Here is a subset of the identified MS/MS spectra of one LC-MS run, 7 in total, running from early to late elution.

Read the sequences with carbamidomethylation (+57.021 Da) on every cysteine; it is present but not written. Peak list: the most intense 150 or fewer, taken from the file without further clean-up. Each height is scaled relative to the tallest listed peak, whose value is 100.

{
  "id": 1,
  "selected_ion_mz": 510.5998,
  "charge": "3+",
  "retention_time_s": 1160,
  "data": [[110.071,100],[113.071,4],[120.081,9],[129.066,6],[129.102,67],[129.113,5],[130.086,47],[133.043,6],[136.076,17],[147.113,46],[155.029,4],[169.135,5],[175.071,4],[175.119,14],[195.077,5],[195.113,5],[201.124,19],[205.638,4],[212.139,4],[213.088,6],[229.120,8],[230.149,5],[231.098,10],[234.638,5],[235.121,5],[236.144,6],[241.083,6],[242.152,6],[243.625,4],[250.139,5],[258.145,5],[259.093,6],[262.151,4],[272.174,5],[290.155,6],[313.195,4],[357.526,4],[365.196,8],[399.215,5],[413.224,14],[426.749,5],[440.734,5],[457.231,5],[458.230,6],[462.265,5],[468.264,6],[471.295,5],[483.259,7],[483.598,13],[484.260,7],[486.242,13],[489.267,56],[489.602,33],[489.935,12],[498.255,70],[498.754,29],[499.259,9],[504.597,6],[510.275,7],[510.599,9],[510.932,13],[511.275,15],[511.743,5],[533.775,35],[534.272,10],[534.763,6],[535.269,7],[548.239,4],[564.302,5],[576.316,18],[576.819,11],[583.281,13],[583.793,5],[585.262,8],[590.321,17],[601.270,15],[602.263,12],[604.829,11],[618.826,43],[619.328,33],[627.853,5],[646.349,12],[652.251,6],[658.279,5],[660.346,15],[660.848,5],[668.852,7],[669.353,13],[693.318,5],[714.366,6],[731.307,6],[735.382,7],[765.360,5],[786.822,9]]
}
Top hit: GRREPVGQDALGM[Oxidation]K
Assignment confidence: near certain
Precursor error: -0.3 ppm
Peak identities:
mz,ion
129.102,y_1-H2O
129.113,imm R
130.086,y_1-NH3
147.113,y_1
230.149,y_2-CH4SO
242.152,int. ALG
250.139,b_4++
290.155,b_5-NH3++
440.734,b_8++
471.295,y_5-CH4SO
489.267,precursor-CH4SO+++
489.602,precursor-CH4SO+++ iso1
489.935,precursor-CH4SO+++ iso2
498.255,b_9++
498.754,b_9++ iso1
499.259,b_9++ iso2
504.597,precursor-H2O+++
510.599,precursor+++
510.932,precursor+++ iso1
533.775,b_10++
590.321,b_11++
618.826,b_12++
619.328,b_12++ iso1
735.382,b_7-NH3

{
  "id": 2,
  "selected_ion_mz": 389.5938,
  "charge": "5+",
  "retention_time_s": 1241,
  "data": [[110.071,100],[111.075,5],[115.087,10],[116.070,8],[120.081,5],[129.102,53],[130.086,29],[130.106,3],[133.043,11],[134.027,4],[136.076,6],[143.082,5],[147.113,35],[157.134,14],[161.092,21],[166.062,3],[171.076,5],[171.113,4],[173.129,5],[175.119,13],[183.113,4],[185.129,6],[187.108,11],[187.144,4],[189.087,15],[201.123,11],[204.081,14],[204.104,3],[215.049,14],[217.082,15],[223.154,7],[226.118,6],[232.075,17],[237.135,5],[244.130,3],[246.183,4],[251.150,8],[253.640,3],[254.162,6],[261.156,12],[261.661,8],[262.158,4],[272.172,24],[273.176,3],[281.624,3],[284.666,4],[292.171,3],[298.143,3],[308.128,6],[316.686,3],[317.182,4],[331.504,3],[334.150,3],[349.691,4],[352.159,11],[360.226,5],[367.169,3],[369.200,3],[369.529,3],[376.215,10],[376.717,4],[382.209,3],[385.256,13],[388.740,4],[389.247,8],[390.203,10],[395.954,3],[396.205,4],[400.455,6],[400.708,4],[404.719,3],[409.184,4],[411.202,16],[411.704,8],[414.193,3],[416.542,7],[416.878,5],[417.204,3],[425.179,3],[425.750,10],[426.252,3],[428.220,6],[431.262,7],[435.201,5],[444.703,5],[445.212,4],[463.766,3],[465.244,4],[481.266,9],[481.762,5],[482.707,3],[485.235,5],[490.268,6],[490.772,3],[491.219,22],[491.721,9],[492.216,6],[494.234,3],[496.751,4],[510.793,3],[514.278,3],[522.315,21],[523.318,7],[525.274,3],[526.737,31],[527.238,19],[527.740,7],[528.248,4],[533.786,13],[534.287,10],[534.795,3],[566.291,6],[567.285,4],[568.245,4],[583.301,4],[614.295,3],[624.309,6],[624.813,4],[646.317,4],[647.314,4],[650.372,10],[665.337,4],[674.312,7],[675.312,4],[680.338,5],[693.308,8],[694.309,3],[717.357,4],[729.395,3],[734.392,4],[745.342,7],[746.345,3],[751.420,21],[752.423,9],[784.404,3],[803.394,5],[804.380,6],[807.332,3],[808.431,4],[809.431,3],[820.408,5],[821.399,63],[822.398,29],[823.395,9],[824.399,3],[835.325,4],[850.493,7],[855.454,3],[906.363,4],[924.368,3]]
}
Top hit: MDVHITPGTHASEHAVNK
Assignment confidence: very likely
Precursor error: +0.3 ppm
Peak identities:
mz,ion
110.071,imm H
111.075,imm H iso1
129.102,y_1-H2O
130.086,y_1-NH3
130.106,y_1-H2O iso1
147.113,y_1
244.130,y_2-NH3
261.156,y_2
262.158,y_2 iso1
284.666,y_5++
331.504,y_9+++
352.159,int. DVH
360.226,y_3
416.542,y_12+++
416.878,y_12+++ iso1
417.204,b_8-H2O++
425.179,int. HASE
428.220,y_8++
431.262,y_4
465.244,int. DVHI
496.751,y_9++
624.309,y_12++
624.813,y_12++ iso1
680.338,y_6-NH3
784.404,y_7

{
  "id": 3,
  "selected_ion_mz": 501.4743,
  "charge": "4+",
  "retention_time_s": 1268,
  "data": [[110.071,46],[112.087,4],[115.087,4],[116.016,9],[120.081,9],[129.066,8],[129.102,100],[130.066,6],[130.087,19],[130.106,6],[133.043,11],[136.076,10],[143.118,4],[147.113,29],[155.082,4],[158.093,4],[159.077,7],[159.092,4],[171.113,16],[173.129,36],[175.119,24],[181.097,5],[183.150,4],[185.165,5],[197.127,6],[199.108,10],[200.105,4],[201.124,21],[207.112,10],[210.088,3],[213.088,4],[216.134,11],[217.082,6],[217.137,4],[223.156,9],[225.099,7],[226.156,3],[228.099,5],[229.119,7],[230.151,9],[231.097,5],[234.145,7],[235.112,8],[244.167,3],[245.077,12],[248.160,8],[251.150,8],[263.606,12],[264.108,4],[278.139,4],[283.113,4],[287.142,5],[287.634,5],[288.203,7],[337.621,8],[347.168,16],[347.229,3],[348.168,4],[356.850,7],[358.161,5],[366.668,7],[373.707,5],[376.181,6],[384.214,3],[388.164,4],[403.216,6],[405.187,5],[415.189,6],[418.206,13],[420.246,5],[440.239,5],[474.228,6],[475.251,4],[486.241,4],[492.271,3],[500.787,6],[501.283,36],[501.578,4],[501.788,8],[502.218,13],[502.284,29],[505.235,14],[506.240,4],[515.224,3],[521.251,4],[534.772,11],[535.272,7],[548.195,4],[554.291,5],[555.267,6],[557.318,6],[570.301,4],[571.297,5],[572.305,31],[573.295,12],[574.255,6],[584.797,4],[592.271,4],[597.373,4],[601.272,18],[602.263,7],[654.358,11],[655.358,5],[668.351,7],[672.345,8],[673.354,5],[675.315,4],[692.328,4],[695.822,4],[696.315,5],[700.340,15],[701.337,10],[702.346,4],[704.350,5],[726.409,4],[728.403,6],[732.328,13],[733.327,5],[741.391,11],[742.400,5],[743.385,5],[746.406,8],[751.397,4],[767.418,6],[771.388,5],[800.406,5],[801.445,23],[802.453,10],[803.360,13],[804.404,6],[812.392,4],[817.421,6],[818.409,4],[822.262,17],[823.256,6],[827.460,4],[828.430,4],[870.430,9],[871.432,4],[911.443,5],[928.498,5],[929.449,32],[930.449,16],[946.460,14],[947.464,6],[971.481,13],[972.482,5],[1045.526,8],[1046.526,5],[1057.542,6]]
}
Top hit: HSYCCGGLPTESPHSSVK
Assignment confidence: near certain
Precursor error: +0.4 ppm
Peak identities:
mz,ion
110.071,imm H
129.102,y_1-H2O
130.087,y_1-NH3
130.106,y_1-H2O iso1
133.043,imm C(cam)
136.076,imm Y
147.113,y_1
225.099,b_2
356.850,y_10+++
388.164,b_3
403.216,y_4-NH3
420.246,y_4
486.241,y_9++
534.772,y_10++
535.272,y_10++ iso1
548.195,b_4
654.358,y_6
655.358,y_6 iso1
741.391,y_7
742.400,y_7 iso1
822.262,b_7
870.430,y_8
871.432,y_8 iso1
971.481,y_9
972.482,y_9 iso1

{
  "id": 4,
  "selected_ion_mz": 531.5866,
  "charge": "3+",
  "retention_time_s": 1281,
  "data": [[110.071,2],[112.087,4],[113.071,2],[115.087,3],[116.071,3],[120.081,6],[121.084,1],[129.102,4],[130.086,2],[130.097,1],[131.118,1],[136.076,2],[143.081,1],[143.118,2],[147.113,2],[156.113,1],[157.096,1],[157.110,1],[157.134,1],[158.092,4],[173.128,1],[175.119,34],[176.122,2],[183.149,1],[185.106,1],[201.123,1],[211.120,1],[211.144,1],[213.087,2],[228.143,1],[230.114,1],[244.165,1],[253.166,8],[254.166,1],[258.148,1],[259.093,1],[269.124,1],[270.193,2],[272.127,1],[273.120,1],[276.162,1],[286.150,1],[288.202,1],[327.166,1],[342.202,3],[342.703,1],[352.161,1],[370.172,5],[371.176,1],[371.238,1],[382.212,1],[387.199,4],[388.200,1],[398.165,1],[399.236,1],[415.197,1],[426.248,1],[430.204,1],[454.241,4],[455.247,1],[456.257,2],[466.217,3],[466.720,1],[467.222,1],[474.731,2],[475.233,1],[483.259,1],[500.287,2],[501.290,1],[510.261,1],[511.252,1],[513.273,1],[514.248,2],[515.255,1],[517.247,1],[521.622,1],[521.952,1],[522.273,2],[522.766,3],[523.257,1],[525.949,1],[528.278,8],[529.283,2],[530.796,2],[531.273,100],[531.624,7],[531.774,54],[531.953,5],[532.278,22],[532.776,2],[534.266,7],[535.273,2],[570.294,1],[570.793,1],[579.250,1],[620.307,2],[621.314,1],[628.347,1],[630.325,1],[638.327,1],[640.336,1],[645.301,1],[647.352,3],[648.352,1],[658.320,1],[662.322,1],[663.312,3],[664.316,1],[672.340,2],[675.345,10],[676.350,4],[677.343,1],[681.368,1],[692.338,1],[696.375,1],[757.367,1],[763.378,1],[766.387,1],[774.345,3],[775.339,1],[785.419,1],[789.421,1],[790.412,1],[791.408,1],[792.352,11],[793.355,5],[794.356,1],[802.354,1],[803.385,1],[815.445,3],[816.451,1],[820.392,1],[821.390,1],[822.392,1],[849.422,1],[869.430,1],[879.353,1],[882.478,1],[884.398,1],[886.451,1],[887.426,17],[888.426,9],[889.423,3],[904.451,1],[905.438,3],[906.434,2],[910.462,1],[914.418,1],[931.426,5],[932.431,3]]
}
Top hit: RAPEPSAGTFQEM[Oxidation]R
Assignment confidence: very likely
Precursor error: -2.1 ppm
Peak identities:
mz,ion
112.087,imm R-NH3
120.081,imm F
121.084,imm F iso1
157.110,y_1-H2O
158.092,y_1-NH3
175.119,y_1
176.122,y_1 iso1
211.120,b_2-NH3
228.143,b_2
230.114,int. AGT
387.199,y_3-CH4SO
388.200,y_3-CH4SO iso1
426.248,a_4
454.241,b_4
455.247,b_4 iso1
515.255,y_4-CH4SO
534.266,b_5-NH3
535.273,b_5-NH3 iso1
579.250,y_4
620.307,b_6-H2O
621.314,b_6-H2O iso1
638.327,b_6
662.322,y_5-CH4SO
692.338,b_7-NH3
763.378,y_6-CH4SO
766.387,b_8
820.392,y_7-CH4SO
821.390,y_7-CH4SO iso1
822.392,y_7-CH4SO iso2
849.422,b_9-H2O
884.398,y_7

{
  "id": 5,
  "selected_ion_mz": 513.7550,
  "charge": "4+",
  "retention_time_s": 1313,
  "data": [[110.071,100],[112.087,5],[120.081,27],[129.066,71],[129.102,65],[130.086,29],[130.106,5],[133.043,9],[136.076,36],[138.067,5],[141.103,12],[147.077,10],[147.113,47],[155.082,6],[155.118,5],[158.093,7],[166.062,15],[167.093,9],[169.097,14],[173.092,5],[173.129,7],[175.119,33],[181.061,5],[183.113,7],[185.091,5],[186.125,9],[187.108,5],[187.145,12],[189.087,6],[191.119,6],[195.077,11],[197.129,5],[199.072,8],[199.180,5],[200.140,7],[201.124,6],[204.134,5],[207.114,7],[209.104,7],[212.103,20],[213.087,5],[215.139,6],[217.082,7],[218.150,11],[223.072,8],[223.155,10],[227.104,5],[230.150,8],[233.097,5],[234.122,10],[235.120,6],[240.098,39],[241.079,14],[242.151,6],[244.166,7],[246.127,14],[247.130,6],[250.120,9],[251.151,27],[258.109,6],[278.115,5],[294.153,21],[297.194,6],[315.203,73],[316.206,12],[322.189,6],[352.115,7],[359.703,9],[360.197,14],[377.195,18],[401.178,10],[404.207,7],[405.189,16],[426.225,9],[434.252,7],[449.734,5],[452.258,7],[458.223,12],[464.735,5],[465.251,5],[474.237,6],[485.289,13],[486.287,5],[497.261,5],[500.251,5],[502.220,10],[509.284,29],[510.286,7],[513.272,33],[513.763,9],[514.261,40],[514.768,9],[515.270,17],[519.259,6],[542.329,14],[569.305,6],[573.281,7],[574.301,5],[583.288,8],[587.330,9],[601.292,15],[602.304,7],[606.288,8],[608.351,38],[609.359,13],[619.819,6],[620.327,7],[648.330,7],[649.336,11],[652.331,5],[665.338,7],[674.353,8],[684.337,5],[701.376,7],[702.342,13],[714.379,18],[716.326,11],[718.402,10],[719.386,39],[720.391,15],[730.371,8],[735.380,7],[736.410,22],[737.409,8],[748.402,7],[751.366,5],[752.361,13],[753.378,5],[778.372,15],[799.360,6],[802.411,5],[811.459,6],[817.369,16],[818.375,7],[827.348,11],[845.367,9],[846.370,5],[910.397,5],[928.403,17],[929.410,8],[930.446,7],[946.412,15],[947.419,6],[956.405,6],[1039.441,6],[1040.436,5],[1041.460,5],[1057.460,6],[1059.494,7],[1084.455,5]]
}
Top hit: EQEDTVREDTIQVGHPAK
Assignment confidence: very likely
Precursor error: -0.5 ppm
Peak identities:
mz,ion
110.071,imm H
112.087,imm R-NH3
129.102,y_1-H2O
130.086,y_1-NH3
130.106,y_1-H2O iso1
147.113,y_1
200.140,y_2-H2O
201.124,y_2-NH3
218.150,y_2
240.098,b_2-H2O
241.079,b_2-NH3
258.109,b_2
297.194,y_3-H2O
315.203,y_3
316.206,y_3 iso1
360.197,y_7-NH3++
401.178,int. RED
434.252,y_4-H2O
452.258,y_4
458.223,int. DTIQ
509.284,y_5
510.286,y_5 iso1
608.351,y_6
609.359,y_6 iso1
719.386,y_7-NH3
720.391,y_7-NH3 iso1
736.410,y_7
737.409,y_7 iso1
1084.455,b_9-H2O

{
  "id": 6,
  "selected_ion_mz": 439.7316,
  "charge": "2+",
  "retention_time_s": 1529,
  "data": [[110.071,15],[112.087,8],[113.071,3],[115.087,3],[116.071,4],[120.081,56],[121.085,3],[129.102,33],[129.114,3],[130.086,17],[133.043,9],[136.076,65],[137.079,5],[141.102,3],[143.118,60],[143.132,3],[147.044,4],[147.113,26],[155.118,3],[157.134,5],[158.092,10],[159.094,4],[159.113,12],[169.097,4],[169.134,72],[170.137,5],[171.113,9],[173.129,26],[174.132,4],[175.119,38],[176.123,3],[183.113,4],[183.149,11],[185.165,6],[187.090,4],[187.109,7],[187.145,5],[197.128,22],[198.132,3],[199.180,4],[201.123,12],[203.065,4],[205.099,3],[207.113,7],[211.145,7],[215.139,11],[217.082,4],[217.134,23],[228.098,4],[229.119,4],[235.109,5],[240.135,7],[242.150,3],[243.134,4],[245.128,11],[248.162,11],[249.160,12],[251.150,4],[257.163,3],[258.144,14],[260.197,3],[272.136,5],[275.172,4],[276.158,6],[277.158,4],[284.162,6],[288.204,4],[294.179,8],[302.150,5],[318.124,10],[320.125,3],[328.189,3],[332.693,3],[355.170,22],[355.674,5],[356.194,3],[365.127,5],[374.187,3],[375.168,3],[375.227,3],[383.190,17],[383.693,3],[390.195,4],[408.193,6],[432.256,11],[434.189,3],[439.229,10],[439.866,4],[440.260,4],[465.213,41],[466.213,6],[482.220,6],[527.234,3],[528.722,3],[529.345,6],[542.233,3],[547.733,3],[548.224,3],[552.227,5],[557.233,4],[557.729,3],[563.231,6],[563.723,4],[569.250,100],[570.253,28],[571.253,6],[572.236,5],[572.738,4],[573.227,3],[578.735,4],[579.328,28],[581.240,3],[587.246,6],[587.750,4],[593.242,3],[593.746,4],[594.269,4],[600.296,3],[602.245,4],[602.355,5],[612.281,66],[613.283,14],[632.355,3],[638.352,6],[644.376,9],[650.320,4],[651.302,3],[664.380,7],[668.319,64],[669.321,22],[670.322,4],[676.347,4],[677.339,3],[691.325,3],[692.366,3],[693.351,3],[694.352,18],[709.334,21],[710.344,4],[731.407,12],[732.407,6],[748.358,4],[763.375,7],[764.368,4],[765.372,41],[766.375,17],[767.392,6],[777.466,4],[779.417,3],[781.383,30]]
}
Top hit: IPVSFCR
Assignment confidence: near certain
Precursor error: +0.7 ppm
Peak identities:
mz,ion
112.087,imm R-NH3
120.081,imm F
121.085,imm F iso1
129.114,imm R
133.043,imm C(cam)
158.092,y_1-NH3
175.119,y_1
176.123,y_1 iso1
183.149,a_2
211.145,b_2
284.162,int. PVS
318.124,y_2-NH3
374.187,y_6-H2O++
383.190,y_6++
383.693,y_6++ iso1
482.220,y_3
552.227,y_4-NH3
569.250,y_4
570.253,y_4 iso1
571.253,y_4 iso2
668.319,y_5
669.321,y_5 iso1
670.322,y_5 iso2
765.372,y_6
766.375,y_6 iso1
Probably mixed in: GLPFGCTK (2+), giving y_1 147.113, b_2 171.113, y_2 248.162, y_3 408.193, y_4 465.213, y_5 612.281, y_6 709.334

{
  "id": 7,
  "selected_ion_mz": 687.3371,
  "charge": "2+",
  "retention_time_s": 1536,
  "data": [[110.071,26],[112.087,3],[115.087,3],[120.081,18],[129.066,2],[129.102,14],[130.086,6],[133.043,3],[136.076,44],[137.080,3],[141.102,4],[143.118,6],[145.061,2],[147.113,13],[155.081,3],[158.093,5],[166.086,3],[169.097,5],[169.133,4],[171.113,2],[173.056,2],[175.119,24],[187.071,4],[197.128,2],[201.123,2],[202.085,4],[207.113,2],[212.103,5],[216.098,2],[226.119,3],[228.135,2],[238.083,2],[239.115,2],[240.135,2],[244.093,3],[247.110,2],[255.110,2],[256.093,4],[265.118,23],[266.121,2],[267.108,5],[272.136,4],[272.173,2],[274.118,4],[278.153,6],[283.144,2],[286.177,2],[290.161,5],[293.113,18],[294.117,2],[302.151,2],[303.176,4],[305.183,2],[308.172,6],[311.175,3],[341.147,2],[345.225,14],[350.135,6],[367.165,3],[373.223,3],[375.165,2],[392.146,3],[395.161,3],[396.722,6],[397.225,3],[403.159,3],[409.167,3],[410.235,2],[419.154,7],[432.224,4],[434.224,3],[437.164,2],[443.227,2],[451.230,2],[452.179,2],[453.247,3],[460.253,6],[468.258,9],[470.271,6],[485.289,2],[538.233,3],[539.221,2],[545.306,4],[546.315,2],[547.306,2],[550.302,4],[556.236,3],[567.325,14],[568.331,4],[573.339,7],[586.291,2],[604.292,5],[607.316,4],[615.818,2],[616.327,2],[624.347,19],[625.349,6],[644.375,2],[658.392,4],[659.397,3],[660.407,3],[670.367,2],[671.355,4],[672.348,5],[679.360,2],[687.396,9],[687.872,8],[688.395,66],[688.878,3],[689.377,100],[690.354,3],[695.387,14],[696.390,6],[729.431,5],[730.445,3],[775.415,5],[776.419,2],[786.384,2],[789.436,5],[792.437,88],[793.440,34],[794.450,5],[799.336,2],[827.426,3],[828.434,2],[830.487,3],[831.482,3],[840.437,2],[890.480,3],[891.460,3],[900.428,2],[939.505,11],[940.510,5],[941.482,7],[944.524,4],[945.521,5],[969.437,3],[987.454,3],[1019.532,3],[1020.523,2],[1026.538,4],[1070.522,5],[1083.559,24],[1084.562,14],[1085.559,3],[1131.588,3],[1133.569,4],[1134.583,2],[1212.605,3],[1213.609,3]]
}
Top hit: GDAGENTALLEAGR
Assignment confidence: very likely
Precursor error: +1.0 ppm
Peak identities:
mz,ion
112.087,imm R-NH3
145.061,a_2
158.093,y_1-NH3
173.056,b_2
175.119,y_1
216.098,a_3
244.093,b_3
303.176,y_3
432.224,y_4
545.306,y_5
658.392,y_6
729.431,y_7
830.487,y_8
944.524,y_9
Probably mixed in: YEGSFPAGPPPTR (2+), giving b_2 293.113, b_3 350.135, y_3 373.223, y_5 567.325, y_6 624.347, y_7 695.387, y_8 792.437, y_9 939.505, y_10 1026.538, y_11 1083.559, y_12 1212.605

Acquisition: In terms of species, the sample is from Homo sapiens. Conditions of this sample: strain: U2OS; material: cells; genotype: TMEM55B wild type-GFP expression (adenovirus); treatment: sodium arsenite; dose: 300 µM; time: 2 h; extract: GFP pull-down, gel band, chymotrypsin digest. The mass spectrometer used was Orbitrap Fusion Lumos, with HCD as the fragmentation method.